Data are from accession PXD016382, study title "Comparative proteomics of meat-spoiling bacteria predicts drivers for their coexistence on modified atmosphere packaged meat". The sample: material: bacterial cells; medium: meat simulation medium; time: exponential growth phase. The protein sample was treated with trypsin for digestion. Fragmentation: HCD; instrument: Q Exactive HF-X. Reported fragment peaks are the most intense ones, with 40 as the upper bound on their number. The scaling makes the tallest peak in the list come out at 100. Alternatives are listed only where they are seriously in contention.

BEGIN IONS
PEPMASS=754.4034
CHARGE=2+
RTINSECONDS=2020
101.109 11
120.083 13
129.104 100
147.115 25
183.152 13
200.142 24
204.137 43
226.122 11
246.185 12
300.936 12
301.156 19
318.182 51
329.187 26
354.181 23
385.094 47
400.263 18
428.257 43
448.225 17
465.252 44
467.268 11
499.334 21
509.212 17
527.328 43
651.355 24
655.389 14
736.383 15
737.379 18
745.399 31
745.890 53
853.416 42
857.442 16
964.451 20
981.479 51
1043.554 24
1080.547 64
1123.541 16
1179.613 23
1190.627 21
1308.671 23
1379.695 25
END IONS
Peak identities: y1 +K at 147.115, y2 +G at 204.137, y3 +N at 318.182, y4 +F at 465.252, y6 +SV at 651.355, y8 +SD at 853.416, y9 +Q at 981.479, y10 +V at 1080.547, y11 +V at 1179.613, y12 +E at 1308.671, y13 +A at 1379.695, b2 +KA at 200.142, b3 +E at 329.187, b4 +V at 428.257, b5 +V at 527.328, b6 +Q at 655.389, b8 +SD at 857.442, b10 +SV at 1043.554, b11 +F at 1190.627, y1-18 at 129.104, y3-17 at 301.156, y4-17 at 448.225, y9-17 at 964.451, a1 at 101.109, a4 at 400.263, a5 at 499.334, precursor-18^2 at 745.399, precursor-17^2 at 745.890, immonium F at 120.083
Rank 1: KAEVVQSDSVFNGK
Est. probability: 99%
Mods: none; Chemical formula: C65H106N18O23; Calculated monoisotopic mass: 1506.7678 Da; Mass error: +16.2 ppm; Intensity explained: 83%; Bonds covered: 11 of 13; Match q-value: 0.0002; Precursor neutral mass: 1506.792 Da